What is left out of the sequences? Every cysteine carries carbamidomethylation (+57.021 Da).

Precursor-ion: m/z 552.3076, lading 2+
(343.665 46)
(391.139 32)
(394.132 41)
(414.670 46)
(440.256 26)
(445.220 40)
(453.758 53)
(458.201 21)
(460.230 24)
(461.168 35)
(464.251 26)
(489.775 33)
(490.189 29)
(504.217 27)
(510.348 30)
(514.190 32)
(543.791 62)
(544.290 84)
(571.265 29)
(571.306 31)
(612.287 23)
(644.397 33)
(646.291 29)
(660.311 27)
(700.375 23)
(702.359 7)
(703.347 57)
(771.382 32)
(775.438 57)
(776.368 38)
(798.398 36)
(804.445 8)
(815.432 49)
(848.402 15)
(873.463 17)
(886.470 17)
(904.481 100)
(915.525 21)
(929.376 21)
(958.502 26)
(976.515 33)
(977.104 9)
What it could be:
  KAEMELIAAK, probability 99%
PTMs: none
Monoisotopic mass: 1102.6056 Da
Precursor error: -4.5 ppm
Matched intensity: 20%
Protein: RND efflux system, outer membrane lipoprotein, NodT family (Fjoh_4409, A5FBL1)
Protein positions: 303-312
Peak assignments:
(343.665 46) (n/a)
(391.139 32) (n/a)
(394.132 41) (n/a)
(414.670 46) (n/a)
(440.256 26) (n/a)
(445.220 40) (n/a)
(453.758 53) (n/a)
(458.201 21) (n/a)
(460.230 24) (n/a)
(461.168 35) (int(AEME))
(464.251 26) (n/a)
(489.775 33) (n/a)
(490.189 29) (n/a)
(504.217 27) (n/a)
(510.348 30) (n/a)
(514.190 32) (n/a)
(543.791 62) (n/a)
(544.290 84) (n/a)
(571.265 29) (n/a)
(571.306 31) (n/a)
(612.287 23) (n/a)
(644.397 33) (y6)
(646.291 29) (n/a)
(660.311 27) (n/a)
(700.375 23) (n/a)
(702.359 7) (n/a)
(703.347 57) (n/a)
(771.382 32) (n/a)
(775.438 57) (y7)
(776.368 38) (n/a)
(798.398 36) (n/a)
(804.445 8) (n/a)
(815.432 49) (b7)
(848.402 15) (n/a)
(873.463 17) (n/a)
(886.470 17) (b8)
(904.481 100) (y8)
(915.525 21) (n/a)
(929.376 21) (n/a)
(958.502 26) (n/a)
(976.515 33) (n/a)
(977.104 9) (n/a)

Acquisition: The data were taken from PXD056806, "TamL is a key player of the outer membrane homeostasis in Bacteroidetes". Biological source: Flavobacterium johnsoniae. The protease used was trypsin. The peptides were measured on timsTOF Pro.